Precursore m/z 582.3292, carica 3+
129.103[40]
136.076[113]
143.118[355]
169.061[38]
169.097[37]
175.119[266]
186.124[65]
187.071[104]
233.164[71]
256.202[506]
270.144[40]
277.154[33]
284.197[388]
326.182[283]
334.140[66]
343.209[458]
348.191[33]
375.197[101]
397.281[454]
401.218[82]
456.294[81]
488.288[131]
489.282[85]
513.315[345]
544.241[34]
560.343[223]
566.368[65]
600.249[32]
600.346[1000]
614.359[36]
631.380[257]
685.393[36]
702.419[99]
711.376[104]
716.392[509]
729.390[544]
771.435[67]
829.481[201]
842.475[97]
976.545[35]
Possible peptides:
#1 (+57.02)-LLIYAASNLESGIPAR, probability 0.40
Identified fragments:
ion	m/z
imm Y	136.076
a1+	143.118
PA internal	169.097
y1+	175.119
a2+	256.202
IY internal	277.154
b2+	284.197
y3-NH3+	326.182
y3+	343.209
IYA internal	348.191
b3+	397.281
y4+	456.294
y5+	513.315
b4+	560.343
y6+	600.346
b5+	631.380
b6+	702.419
y7-H2O+	711.376
y7+	729.390
b7-H2O+	771.435
y8+	842.475

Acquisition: Sample organism: Homo sapiens. The digest was prepared with trypsin. Note that the data were acquired on Q Exactive HF with HCD fragmentation.